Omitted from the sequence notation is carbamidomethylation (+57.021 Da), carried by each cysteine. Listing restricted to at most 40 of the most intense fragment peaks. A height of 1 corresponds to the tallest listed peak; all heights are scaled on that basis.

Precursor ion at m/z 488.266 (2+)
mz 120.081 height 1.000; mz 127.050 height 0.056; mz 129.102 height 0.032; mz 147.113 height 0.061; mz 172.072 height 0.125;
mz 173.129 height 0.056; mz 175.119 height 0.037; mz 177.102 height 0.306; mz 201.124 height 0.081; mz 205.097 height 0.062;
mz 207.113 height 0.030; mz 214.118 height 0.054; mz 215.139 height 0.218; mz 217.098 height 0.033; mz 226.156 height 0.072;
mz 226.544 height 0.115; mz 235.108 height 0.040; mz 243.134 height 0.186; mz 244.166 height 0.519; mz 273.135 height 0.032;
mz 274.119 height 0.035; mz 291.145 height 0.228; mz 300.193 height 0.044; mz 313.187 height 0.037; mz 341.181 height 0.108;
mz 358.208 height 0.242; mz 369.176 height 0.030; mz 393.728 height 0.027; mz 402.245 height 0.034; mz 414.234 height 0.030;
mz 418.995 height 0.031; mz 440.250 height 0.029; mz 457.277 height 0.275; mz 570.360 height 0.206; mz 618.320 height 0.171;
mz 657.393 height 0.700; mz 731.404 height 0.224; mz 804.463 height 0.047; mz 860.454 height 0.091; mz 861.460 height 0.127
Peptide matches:
* GGGFSIVNPK (prob. 99%)
Modified residues: none | Chemical formula: C44H70N12O13 | Theoretical neutral mass: 974.5185 Da | Bonds covered: 7 of 9 | Observed mass: 974.517 Da | Stretches of unproven order: none
Fragment matches: {"y1": 147.113, "y2": 244.166, "y3": 358.208, "y4": 457.277, "y5": 570.360, "y6": 657.393, "y7": 804.463, "b3": 172.072, "b7": 618.320, "y1-H2O": 129.102, "y2-H2O": 226.156, "y3-NH3": 341.181, "y4-NH3": 440.250, "y7-H2O++": 393.728, "int SI-CO": 173.129, "int GF-CO": 177.102, "int SI": 201.124, "int GF": 205.097, "int FS-CO": 207.113, "int VN": 214.118, "int FS-H2O": 217.098, "int FS": 235.108, "int SIV": 300.193, "int SIVN": 414.234, "imm. F": 120.081}

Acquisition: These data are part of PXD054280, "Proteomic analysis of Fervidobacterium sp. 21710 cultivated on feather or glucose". The study asks which enzymes the thermophilic anaerobic bacterium Fervidobacterium sp. 21710 uses to degrade chicken feather keratin. Cells were grown with feather or glucose as sole carbon source, and both the cellular proteome and the exoproteome were analysed by label-free shotgun proteomics and compared between feather and glucose cultures. Experimental condition: organism: Fervidobacterium sp; strain: DSM 21710; genome: CP126500. The digest was prepared with trypsin. Which instrument? Orbitrap Exploris 480.